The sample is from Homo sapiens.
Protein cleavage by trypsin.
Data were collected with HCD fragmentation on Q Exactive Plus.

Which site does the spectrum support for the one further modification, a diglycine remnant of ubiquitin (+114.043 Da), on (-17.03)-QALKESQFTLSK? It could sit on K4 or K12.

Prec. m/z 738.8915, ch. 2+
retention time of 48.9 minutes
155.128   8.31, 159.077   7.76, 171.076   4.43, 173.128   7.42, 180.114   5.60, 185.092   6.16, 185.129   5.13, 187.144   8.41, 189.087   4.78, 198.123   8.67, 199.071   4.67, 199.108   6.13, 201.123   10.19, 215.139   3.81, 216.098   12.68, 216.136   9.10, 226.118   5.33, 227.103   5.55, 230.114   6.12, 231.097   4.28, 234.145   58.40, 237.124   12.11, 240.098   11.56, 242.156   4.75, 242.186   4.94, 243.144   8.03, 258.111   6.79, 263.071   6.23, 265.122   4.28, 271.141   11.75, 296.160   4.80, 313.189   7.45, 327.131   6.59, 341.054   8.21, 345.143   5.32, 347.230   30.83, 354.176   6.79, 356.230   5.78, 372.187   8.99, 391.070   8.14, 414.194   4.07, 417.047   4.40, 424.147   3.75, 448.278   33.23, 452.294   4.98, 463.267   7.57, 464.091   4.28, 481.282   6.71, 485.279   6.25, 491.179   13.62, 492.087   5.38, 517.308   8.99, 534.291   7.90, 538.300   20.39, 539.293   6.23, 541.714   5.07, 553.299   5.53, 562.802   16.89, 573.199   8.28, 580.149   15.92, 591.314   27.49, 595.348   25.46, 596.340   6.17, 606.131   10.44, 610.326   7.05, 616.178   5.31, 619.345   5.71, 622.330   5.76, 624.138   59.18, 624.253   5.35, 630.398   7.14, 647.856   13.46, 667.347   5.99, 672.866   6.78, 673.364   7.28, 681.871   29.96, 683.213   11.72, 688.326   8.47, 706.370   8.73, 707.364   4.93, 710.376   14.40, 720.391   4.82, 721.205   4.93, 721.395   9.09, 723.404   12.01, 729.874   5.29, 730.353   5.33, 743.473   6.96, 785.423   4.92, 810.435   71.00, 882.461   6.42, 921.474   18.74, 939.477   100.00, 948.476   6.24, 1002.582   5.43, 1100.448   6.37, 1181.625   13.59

With the modification on K4 there is a fit to y(2) at 234.145, y(7) at 810.435 and y(8) at 939.477; with it on K12 there is not. The location is K4: (-17.03)-QALK(+114.04)ESQFTLSK.

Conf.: firm, 99%
Fragment ions: 234.145 -> y(2), 347.230 -> y(3), 448.278 -> y(4), 595.348 -> y(5), 723.404 -> y(6), 810.435 -> y(7), 939.477 -> y(8), 1181.625 -> y(9), 591.314 -> y(9)^2, 647.856 -> y(10)^2, 296.160 -> b(3), 538.300 -> b(4), 667.347 -> b(5), 622.330 -> b(10)^2, 216.136 -> y(2)-H2O, 706.370 -> y(6)-NH3, 921.474 -> y(8)-H2O, 729.874 -> p-H2O^2, 173.128 -> int. LS-CO, 185.129 -> int. AL, 187.144 -> int. TL-CO, 201.123 -> int. LS, 215.139 -> int. TL, 216.098 -> int. SQ, 327.131 -> int. ESQ-H2O, 345.143 -> int. ESQ, 354.176 -> int. K(+114.04)E-H2O, 356.230 -> int. LK(+114.04), 372.187 -> int. K(+114.04)E